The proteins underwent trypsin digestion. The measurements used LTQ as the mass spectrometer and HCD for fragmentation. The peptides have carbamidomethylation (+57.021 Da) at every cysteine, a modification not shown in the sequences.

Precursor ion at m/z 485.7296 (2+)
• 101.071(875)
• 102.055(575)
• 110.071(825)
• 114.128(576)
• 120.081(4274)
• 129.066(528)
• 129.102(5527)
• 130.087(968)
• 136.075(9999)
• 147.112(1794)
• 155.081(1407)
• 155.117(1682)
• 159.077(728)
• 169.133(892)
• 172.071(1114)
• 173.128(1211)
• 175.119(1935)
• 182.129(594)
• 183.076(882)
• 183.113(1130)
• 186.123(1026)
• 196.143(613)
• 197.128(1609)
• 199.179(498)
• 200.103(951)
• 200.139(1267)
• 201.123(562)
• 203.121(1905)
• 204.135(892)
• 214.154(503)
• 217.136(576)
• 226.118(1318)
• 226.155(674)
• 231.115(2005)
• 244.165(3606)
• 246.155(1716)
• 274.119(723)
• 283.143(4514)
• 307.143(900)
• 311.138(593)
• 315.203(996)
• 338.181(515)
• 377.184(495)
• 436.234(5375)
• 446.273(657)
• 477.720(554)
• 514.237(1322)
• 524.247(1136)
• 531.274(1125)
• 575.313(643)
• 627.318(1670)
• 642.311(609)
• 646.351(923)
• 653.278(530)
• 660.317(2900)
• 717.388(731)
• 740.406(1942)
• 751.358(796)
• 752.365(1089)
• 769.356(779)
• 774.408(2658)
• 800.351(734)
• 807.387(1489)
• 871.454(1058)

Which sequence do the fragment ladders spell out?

The neutral mass calculated from the precursor m/z 485.7296 and charge 2+ is 969.445 Da.

y series (read from the C-terminus; start 19.018, water plus a proton):
y1 147.112: +128.094 = K
y2 244.165: +97.053 = P
y3 315.203: +71.038 = A
y5 531.274: +216.071 = possibly D + T, or E + S
y6 660.317: +129.043 = E
y7 807.387: +147.070 = F
MH+ exceeds the last y ion by 163.06, corresponding to Y

So far the sequence reads YFE[gap 216.071]APK, with masses in place of the unread parts.

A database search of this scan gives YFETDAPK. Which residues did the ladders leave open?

216.071 = TD (calculated 216.075)
Its calculated mass is 969.444 Da, and the precursor gives 969.445.

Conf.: 99%
Annotation: 102.055 = imm. E, 120.081 = imm. F, 129.102 = y1-H2O, 130.087 = y1-NH3, 136.075 = imm. Y, 147.112 = y1, 226.155 = y2-H2O, 244.165 = y2, 283.143 = a2, 311.138 = b2, 315.203 = y3, 531.274 = y5, 642.311 = y6-H2O, 660.317 = y6, 807.387 = y7
Probable co-eluting peptide: VPGAAEASIR (2+, m/z 485.77): 175.119 = y1, 197.128 = b2, 446.273 = y4, 575.313 = y5, 646.351 = y6, 717.388 = y7, 774.408 = y8